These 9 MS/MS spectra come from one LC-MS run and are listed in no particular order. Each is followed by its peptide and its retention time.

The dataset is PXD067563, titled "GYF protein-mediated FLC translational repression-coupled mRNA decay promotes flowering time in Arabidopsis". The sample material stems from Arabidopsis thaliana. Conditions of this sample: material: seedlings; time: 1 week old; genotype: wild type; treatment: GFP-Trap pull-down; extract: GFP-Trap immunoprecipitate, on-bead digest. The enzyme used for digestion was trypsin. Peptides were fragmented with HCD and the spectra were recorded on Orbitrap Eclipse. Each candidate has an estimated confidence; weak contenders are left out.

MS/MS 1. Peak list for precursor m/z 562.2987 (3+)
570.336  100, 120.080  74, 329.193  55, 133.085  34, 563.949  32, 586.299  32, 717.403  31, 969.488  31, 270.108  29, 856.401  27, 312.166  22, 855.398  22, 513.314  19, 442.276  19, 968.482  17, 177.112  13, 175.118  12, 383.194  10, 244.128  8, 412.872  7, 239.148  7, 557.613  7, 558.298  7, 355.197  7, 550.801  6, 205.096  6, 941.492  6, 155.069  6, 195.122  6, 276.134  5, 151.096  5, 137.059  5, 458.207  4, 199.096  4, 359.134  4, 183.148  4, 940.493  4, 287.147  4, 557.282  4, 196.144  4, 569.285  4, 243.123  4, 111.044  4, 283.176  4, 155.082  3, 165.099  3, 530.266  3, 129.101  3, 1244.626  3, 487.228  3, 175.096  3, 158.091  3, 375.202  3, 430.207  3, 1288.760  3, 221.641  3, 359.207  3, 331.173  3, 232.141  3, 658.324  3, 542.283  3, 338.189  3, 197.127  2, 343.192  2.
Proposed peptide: KDWGVPGDLFGALPGR (very strong, 99%)
Assigned peaks:
570.336  100 = y6, 120.080  74 = imm F, 329.193  55 = y3, 133.085  34 = ?, 563.949  32 = ?, 586.299  32 = b5, 717.403  31 = y7, 969.488  31 = ?, 270.108  29 = internal PGD, 856.401  27 = ?, 312.166  22 = y3-NH3, 855.398  22 = b8, 513.314  19 = y5, 442.276  19 = y4, 968.482  17 = b9, 177.112  13 = ?, 175.118  12 = y1, 383.194  10 = internal PGDL, 244.128  8 = b2, 412.872  7 = ?, 239.148  7 = ?, 557.613  7 = ?, 558.298  7 = ?, 355.197  7 = ?, 550.801  6 = ?, 205.096  6 = internal FG, 941.492  6 = ?, 155.069  6 = ?, 195.122  6 = ?, 276.134  5 = internal FGA, 151.096  5 = ?, 137.059  5 = ?, 458.207  4 = ?, 199.096  4 = ?, 359.134  4 = internal DWG, 183.148  4 = ?, 940.493  4 = a9, 287.147  4 = ?, 557.282  4 = ?, 196.144  4 = ?, 569.285  4 = ?, 243.123  4 = ?, 111.044  4 = ?, 283.176  4 = ?, 155.082  3 = internal PG, 165.099  3 = y3 2+, 530.266  3 = ?, 129.101  3 = ?, 1244.626  3 = ?, 487.228  3 = b4, 175.096  3 = ?, 158.091  3 = y1-NH3, 375.202  3 = ?, 430.207  3 = b3, 1288.760  3 = ?, 221.641  3 = y4 2+, 359.207  3 = y7 2+, 331.173  3 = ?, 232.141  3 = y2, 658.324  3 = ?, 542.283  3 = ?, 338.189  3 = ?, 197.127  2 = internal VP, 343.192  2 = ?.
Elution time: 67.5 minutes

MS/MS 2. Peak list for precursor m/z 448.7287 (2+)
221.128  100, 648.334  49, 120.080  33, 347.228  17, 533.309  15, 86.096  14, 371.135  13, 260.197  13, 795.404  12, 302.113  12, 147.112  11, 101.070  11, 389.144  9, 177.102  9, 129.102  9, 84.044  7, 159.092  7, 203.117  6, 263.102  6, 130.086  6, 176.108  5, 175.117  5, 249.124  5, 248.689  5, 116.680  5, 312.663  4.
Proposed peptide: TFDWSLK (very strong, 99%)
Assigned peaks:
221.128  100 = a2, 648.334  49 = y5, 120.080  33 = imm F, 347.228  17 = y3, 533.309  15 = y4, 86.096  14 = imm L/I, 371.135  13 = internal DWS-H2O, 260.197  13 = y2, 795.404  12 = y6, 302.113  12 = internal DW, 147.112  11 = y1, 101.070  11 = ?, 389.144  9 = internal DWS, 177.102  9 = ?, 129.102  9 = y1-H2O, 84.044  7 = ?, 159.092  7 = imm W, 203.117  6 = ?, 263.102  6 = internal FD, 130.086  6 = y1-NH3, 176.108  5 = ?, 175.117  5 = ?, 249.124  5 = b2, 248.689  5 = ?, 116.680  5 = ?, 312.663  4 = ?.
Elution time: 50.0 minutes

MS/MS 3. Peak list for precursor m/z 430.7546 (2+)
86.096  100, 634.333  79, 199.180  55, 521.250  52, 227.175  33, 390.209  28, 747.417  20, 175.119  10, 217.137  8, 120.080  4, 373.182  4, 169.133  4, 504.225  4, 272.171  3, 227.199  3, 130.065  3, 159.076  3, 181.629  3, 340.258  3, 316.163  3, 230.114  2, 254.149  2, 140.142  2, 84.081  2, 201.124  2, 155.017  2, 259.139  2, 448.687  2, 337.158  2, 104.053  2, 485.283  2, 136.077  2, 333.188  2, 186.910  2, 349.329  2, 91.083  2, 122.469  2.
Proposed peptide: ILIMGGTR (very strong, 99%)
Assigned peaks:
86.096  100 = imm L/I, 634.333  79 = y6, 199.180  55 = a2, 521.250  52 = y5, 227.175  33 = b2, 390.209  28 = y4, 747.417  20 = y7, 175.119  10 = y1, 217.137  8 = ?, 120.080  4 = ?, 373.182  4 = y4-NH3, 169.133  4 = ?, 504.225  4 = y5-NH3, 272.171  3 = ?, 227.199  3 = ?, 130.065  3 = ?, 159.076  3 = internal GT, 181.629  3 = ?, 340.258  3 = b3, 316.163  3 = y3-NH3, 230.114  2 = ?, 254.149  2 = ?, 140.142  2 = ?, 84.081  2 = ?, 201.124  2 = ?, 155.017  2 = ?, 259.139  2 = y2-NH3, 448.687  2 = ?, 337.158  2 = ?, 104.053  2 = imm M, 485.283  2 = ?, 136.077  2 = ?, 333.188  2 = y3, 186.910  2 = ?, 349.329  2 = ?, 91.083  2 = ?, 122.469  2 = ?.
Elution time: 34.4 minutes

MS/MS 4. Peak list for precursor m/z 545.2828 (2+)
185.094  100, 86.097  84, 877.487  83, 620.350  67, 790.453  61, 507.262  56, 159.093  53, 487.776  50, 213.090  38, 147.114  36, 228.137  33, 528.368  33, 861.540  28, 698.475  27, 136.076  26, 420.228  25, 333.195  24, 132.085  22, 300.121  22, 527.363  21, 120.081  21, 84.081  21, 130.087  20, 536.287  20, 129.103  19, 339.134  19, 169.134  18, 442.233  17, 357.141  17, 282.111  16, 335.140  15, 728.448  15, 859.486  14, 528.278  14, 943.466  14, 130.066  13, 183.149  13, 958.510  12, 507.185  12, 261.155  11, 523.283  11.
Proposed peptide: DPSGILSSWK (very strong, 99%)
Assigned peaks:
185.094  100 = a2, 86.097  84 = imm L/I, 877.487  83 = y8, 620.350  67 = y5, 790.453  61 = y7, 507.262  56 = y4, 159.093  53 = imm W, 487.776  50 = y9 2+, 213.090  38 = b2, 147.114  36 = y1, 228.137  33 = ?, 528.368  33 = ?, 861.540  28 = ?, 698.475  27 = ?, 136.076  26 = ?, 420.228  25 = y3, 333.195  24 = y2, 132.085  22 = ?, 300.121  22 = b3, 527.363  21 = ?, 120.081  21 = ?, 84.081  21 = imm K-NH3, 130.087  20 = y1-NH3, 536.287  20 = p-H2O 2+, 129.103  19 = y1-H2O, 339.134  19 = b4-H2O, 169.134  18 = ?, 442.233  17 = ?, 357.141  17 = b4, 282.111  16 = b3-H2O, 335.140  15 = ?, 728.448  15 = ?, 859.486  14 = y8-H2O, 528.278  14 = ?, 943.466  14 = b9, 130.066  13 = ?, 183.149  13 = ?, 958.510  12 = ?, 507.185  12 = ?, 261.155  11 = ?, 523.283  11 = ?.
Elution time: 54.1 minutes

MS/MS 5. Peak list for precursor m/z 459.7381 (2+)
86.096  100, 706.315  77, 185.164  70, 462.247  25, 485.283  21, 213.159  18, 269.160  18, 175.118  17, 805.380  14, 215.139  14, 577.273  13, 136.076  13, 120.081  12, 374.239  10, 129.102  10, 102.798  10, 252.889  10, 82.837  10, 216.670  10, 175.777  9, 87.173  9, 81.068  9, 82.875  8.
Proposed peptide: LVEDTWR (very strong, 99%)
Assigned peaks:
86.096  100 = imm L/I, 706.315  77 = y5, 185.164  70 = a2, 462.247  25 = y3, 485.283  21 = ?, 213.159  18 = b2, 269.160  18 = ?, 175.118  17 = y1, 805.380  14 = y6, 215.139  14 = ?, 577.273  13 = y4, 136.076  13 = ?, 120.081  12 = ?, 374.239  10 = ?, 129.102  10 = ?, 102.798  10 = ?, 252.889  10 = ?, 82.837  10 = ?, 216.670  10 = ?, 175.777  9 = ?, 87.173  9 = ?, 81.068  9 = ?, 82.875  8 = ?.
Elution time: 29.5 minutes

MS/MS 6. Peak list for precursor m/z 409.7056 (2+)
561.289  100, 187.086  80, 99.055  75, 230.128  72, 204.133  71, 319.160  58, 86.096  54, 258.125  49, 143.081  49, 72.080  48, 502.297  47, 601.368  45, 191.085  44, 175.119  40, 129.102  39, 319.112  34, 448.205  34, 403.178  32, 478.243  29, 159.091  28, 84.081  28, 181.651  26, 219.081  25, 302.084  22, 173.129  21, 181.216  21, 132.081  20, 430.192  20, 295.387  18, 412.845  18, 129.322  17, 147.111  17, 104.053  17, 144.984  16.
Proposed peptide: AWLEDGK (very strong, 98%)
Assigned peaks:
561.289  100 = y5, 187.086  80 = ?, 99.055  75 = ?, 230.128  72 = a2, 204.133  71 = y2, 319.160  58 = y3, 86.096  54 = imm L/I, 258.125  49 = b2, 143.081  49 = ?, 72.080  48 = ?, 502.297  47 = ?, 601.368  45 = ?, 191.085  44 = ?, 175.119  40 = ?, 129.102  39 = y1-H2O, 319.112  34 = ?, 448.205  34 = y4, 403.178  32 = ?, 478.243  29 = ?, 159.091  28 = imm W, 84.081  28 = imm K-NH3, 181.651  26 = ?, 219.081  25 = ?, 302.084  22 = ?, 173.129  21 = ?, 181.216  21 = ?, 132.081  20 = ?, 430.192  20 = y4-H2O, 295.387  18 = ?, 412.845  18 = ?, 129.322  17 = ?, 147.111  17 = y1, 104.053  17 = ?, 144.984  16 = ?.
Elution time: 26.8 minutes

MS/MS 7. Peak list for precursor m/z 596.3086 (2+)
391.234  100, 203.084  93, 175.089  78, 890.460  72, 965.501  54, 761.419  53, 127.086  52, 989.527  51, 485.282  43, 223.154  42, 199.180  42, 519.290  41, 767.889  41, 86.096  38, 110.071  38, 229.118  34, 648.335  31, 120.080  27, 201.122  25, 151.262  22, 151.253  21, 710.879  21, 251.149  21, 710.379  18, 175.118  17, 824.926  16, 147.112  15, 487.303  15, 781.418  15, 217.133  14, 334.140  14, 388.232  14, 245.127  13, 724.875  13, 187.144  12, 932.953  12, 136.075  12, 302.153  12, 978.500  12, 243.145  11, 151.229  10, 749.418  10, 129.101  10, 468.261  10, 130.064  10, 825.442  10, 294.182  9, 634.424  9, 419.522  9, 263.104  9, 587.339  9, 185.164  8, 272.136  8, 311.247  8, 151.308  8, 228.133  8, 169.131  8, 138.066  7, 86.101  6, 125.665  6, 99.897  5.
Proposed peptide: AMVELEGAPFK (very strong, 99%)
Assigned peaks:
391.234  100 = y3, 203.084  93 = b2, 175.089  78 = a2, 890.460  72 = y8, 965.501  54 = ?, 761.419  53 = y7, 127.086  52 = ?, 989.527  51 = y9, 485.282  43 = ?, 223.154  42 = ?, 199.180  42 = ?, 519.290  41 = y5, 767.889  41 = ?, 86.096  38 = imm L/I, 110.071  38 = ?, 229.118  34 = internal VE, 648.335  31 = y6, 120.080  27 = imm F, 201.122  25 = internal VE-CO, 151.262  22 = ?, 151.253  21 = ?, 710.879  21 = ?, 251.149  21 = ?, 710.379  18 = ?, 175.118  17 = ?, 824.926  16 = ?, 147.112  15 = y1, 487.303  15 = ?, 781.418  15 = ?, 217.133  14 = internal PF-CO, 334.140  14 = ?, 388.232  14 = ?, 245.127  13 = internal PF, 724.875  13 = ?, 187.144  12 = ?, 932.953  12 = ?, 136.075  12 = ?, 302.153  12 = b3, 978.500  12 = ?, 243.145  11 = ?, 151.229  10 = ?, 749.418  10 = ?, 129.101  10 = y1-H2O, 468.261  10 = ?, 130.064  10 = ?, 825.442  10 = ?, 294.182  9 = y2, 634.424  9 = ?, 419.522  9 = ?, 263.104  9 = ?, 587.339  9 = ?, 185.164  8 = ?, 272.136  8 = ?, 311.247  8 = ?, 151.308  8 = ?, 228.133  8 = ?, 169.131  8 = ?, 138.066  7 = ?, 86.101  6 = ?, 125.665  6 = ?, 99.897  5 = ?.
Elution time: 50.9 minutes

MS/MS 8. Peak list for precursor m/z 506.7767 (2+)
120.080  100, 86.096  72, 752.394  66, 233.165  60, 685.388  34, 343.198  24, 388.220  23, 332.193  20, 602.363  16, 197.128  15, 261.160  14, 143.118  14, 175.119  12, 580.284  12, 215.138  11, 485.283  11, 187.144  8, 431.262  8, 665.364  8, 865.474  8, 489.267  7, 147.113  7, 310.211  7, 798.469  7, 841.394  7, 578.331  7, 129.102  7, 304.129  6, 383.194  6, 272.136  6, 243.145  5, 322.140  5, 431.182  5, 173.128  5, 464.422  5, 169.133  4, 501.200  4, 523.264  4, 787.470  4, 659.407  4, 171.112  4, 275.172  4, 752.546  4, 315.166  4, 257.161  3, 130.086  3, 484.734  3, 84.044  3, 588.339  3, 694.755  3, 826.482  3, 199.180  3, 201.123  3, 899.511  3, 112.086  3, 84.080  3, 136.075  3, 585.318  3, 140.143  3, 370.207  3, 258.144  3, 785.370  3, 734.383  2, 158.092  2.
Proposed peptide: FLSSFVGQK (very strong, 99%)
Assigned peaks:
120.080  100 = imm F, 86.096  72 = imm L/I, 752.394  66 = y7, 233.165  60 = a2, 685.388  34 = ?, 343.198  24 = ?, 388.220  23 = ?, 332.193  20 = y3, 602.363  16 = ?, 197.128  15 = ?, 261.160  14 = b2, 143.118  14 = ?, 175.119  12 = ?, 580.284  12 = ?, 215.138  11 = ?, 485.283  11 = ?, 187.144  8 = ?, 431.262  8 = y4, 665.364  8 = y6, 865.474  8 = y8, 489.267  7 = ?, 147.113  7 = y1, 310.211  7 = ?, 798.469  7 = ?, 841.394  7 = ?, 578.331  7 = y5, 129.102  7 = y1-H2O, 304.129  6 = internal SSF-H2O, 383.194  6 = ?, 272.136  6 = ?, 243.145  5 = ?, 322.140  5 = internal SSF, 431.182  5 = ?, 173.128  5 = internal LS-CO, 464.422  5 = ?, 169.133  4 = ?, 501.200  4 = ?, 523.264  4 = ?, 787.470  4 = ?, 659.407  4 = ?, 171.112  4 = ?, 275.172  4 = y2, 752.546  4 = ?, 315.166  4 = y3-NH3, 257.161  3 = y2-H2O, 130.086  3 = y1-NH3, 484.734  3 = ?, 84.044  3 = imm Q-NH3, 588.339  3 = ?, 694.755  3 = ?, 826.482  3 = ?, 199.180  3 = ?, 201.123  3 = internal LS, 899.511  3 = ?, 112.086  3 = ?, 84.080  3 = imm K-NH3, 136.075  3 = ?, 585.318  3 = ?, 140.143  3 = ?, 370.207  3 = ?, 258.144  3 = y2-NH3, 785.370  3 = ?, 734.383  2 = y7-H2O, 158.092  2 = ?.
Another precursor seems to contribute: LTLPVTPGSK (2+), giving b2 215.138 | y4 388.220 | y5 489.267 | y6 588.339 | y7 685.388 | y8 798.469
Elution time: 40.7 minutes

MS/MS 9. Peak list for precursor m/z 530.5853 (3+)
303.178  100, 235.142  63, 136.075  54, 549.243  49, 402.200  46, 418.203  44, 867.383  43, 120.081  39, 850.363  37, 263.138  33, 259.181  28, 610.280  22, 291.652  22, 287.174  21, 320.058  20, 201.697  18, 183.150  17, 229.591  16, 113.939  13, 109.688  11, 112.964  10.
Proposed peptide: VYYSPLGNFMDQR (very strong, 99%)
Assigned peaks:
303.178  100 = y2, 235.142  63 = a2, 136.075  54 = imm Y, 549.243  49 = y4, 402.200  46 = ?, 418.203  44 = y3, 867.383  43 = y7, 120.081  39 = imm F, 850.363  37 = ?, 263.138  33 = b2, 259.181  28 = ?, 610.280  22 = b5, 291.652  22 = ?, 287.174  21 = ?, 320.058  20 = ?, 201.697  18 = ?, 183.150  17 = ?, 229.591  16 = ?, 113.939  13 = ?, 109.688  11 = ?, 112.964  10 = ?.
Elution time: 62.9 minutes